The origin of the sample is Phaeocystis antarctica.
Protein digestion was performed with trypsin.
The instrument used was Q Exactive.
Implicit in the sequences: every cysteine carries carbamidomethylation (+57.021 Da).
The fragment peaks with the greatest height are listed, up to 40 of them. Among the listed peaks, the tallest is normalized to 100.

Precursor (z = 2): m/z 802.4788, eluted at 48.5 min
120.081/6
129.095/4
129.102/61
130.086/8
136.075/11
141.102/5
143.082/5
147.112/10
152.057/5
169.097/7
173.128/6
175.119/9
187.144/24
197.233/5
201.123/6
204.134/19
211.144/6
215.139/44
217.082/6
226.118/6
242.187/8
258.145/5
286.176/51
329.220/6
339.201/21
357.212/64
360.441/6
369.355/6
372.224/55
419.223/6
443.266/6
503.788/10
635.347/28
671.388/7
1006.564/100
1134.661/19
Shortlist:
- TIAAIKPPLANAAPAGK [99%]
PTMs: none
Elemental formula: C73H126N20O20
Precursor error: -1.7 ppm
Intensity explained: 83%
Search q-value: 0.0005
Taxon: Phaeocystis antarctica
Order taken from the database: T1-I2, P7-A12, P14-A15
Interpreted peaks: 129.102 (y1-H2O+) | 130.086 (y1-NH3+) | 141.102 (internal AP-CO) | 143.082 (internal AA) | 147.112 (y1+) | 169.097 (internal AP) | 187.144 (a2+) | 204.134 (y2+) | 211.144 (internal PL) | 215.139 (b2+) | 226.118 (internal PAG) | 242.187 (internal IK) | 258.145 (y3-NH3+) | 286.176 (b3+) | 329.220 (a4+) | 339.201 (b4-H2O+) | 357.212 (b4+) | 372.224 (y4+) | 443.266 (y5+) | 503.788 (y11++) | 1006.564 (y11+) | 1134.661 (y12+)